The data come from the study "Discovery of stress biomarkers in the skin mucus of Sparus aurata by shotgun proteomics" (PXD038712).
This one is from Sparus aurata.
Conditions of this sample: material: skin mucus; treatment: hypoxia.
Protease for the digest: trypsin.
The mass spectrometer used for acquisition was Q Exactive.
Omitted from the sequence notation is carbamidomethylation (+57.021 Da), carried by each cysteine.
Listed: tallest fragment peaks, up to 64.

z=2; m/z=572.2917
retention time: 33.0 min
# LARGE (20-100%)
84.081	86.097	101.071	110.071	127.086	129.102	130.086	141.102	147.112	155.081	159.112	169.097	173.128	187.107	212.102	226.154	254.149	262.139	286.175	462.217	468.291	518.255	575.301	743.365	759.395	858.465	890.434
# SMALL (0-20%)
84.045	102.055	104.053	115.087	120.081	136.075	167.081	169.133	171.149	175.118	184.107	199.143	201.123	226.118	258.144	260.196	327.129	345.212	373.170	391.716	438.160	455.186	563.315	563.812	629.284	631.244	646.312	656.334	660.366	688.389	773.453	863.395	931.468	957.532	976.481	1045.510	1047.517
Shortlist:
- GPVFSSGHDLK, 0.90
Theoretical neutral mass: 1142.5720 Da
Precursor error: -2.8 ppm
Observed mass: 1142.569 Da
Residues the ladder does not order: G1-P2, S6-D9
Assigned peaks: {"84.08": "imm K-NH3", "86.10": "imm L/I", "110.07": "imm H", "120.08": "imm F", "127.09": "a2", "129.10": "y1-H2O", "130.09": "y1-NH3", "147.11": "y1", "155.08": "b2", "226.15": "a3", "254.15": "b3", "260.20": "y2", "518.26": "int(PVFSS)", "656.33": "y6", "743.37": "y7", "890.43": "y8"}
Further peaks fit a co-eluting peptide: PNDQILAEDK, charge 2, m/z 571.79; its peaks: b2 212.10, y2 262.14, b3 327.13, b4 455.19, y4 462.22, y5 575.30, y6 688.39, y8 931.47, y9 1045.51